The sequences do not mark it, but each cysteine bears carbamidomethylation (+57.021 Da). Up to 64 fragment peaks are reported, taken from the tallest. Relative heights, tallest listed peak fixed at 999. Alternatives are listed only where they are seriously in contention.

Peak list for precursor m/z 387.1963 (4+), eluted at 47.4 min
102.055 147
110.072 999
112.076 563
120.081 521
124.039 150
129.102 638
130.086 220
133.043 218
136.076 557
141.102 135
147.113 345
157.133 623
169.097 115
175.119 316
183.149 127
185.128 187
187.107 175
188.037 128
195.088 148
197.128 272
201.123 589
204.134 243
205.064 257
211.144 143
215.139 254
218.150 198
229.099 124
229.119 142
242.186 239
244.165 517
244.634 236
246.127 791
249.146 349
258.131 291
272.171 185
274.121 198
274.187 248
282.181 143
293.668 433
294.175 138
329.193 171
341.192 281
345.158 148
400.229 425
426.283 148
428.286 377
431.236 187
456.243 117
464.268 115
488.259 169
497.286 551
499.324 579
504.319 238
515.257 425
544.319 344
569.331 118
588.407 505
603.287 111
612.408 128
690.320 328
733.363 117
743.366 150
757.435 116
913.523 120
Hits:
  RKDDVELSDFHGK (confidence 99%)
Mods: none | Formula: C66H104N20O23 | Calculated mass: 1544.7583 Da | Precursor error: -1.4 ppm | Share of listed intensity explained: 31% | Backbone bonds with an ion: 9 of 12 | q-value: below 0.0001 | From protein: Pyruvate dehydrogenase phosphatase regulatory subunit, mitochondrial (Pdpr, Q7TSQ8) | Location: 866-878 | Protein's organism: Mus musculus | Neutral mass: 1544.756 Da | Residues whose order the peaks leave open: R1-D3, V5-E6
What each peak is:
immonium E: 102.055
immonium H: 110.072
immonium F: 120.081
y1-H2O: 129.102
y1-NH3: 130.086
y1: 147.113
y2-NH3: 187.107
y2: 204.134
y4++: 244.634
b4++: 258.131
y3: 341.192
b3: 400.229
y4: 488.259
b4: 515.257
y5: 603.287
y6: 690.320
b6: 743.366

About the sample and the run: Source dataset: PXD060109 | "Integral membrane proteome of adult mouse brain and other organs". The sample was prepared from Mus musculus. The sample: genotype: wild type; material: skeletal muscle; extract: integral membrane fraction (carbonate-extracted); time: adult. Cleaved with trypsin.